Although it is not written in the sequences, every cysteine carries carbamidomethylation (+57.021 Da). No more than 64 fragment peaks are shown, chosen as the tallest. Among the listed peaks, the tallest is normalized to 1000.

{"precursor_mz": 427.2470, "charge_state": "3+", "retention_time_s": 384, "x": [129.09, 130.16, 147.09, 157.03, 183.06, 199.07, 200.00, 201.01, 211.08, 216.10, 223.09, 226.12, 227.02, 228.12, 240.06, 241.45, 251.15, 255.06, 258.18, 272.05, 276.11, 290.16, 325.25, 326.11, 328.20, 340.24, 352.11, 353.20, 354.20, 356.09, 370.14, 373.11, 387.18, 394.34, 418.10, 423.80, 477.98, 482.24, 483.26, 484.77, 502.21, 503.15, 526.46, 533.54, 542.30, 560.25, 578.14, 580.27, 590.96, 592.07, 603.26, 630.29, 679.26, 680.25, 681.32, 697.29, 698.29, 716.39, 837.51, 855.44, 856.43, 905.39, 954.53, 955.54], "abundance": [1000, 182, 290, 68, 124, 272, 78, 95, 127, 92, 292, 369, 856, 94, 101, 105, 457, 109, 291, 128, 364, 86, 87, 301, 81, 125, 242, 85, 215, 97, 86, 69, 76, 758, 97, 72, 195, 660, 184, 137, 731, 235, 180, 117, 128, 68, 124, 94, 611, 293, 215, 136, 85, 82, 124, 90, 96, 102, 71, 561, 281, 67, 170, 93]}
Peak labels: 147.09 (y1 +K); 276.11 (y2 +E); 502.21 (y4 +PE); 630.29 (y5 +K); 211.08 (y5+++); 855.44 (y7 +PK); 954.53 (y8 +V); 477.98 (y8++); 542.30 (y9++ +E); 590.96 (y10++ +P); 394.34 (y10+++); 326.11 (b3 +VPE); 129.09 (y1-H2O); 387.18 (y3-H2O); 837.51 (y7-H2O); 503.15 (y4 isotope); 856.43 (y7 isotope); 955.54 (y8 isotope)
Possible peptides:
* VPEVPKKPEEK: 99%
Chemical formula: C58H98N14O18
Calculated monoisotopic mass: 1278.7184 Da
Precursor mass error: +0.6 ppm
Matched intensity: 44%
Neutral mass: 1278.719 Da

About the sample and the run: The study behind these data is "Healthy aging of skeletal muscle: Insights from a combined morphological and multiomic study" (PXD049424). The sample is from Homo sapiens. Sample conditions: material: skeletal muscle biopsy; clinical group: healthy (no neuromuscular disorder); extract: whole tissue protein lysate, tryptic digest. The proteins were cleaved with trypsin. The measurements used Orbitrap Fusion Lumos as the mass spectrometer and HCD for fragmentation. Expect fragment mass errors of up to 0.5 m/z.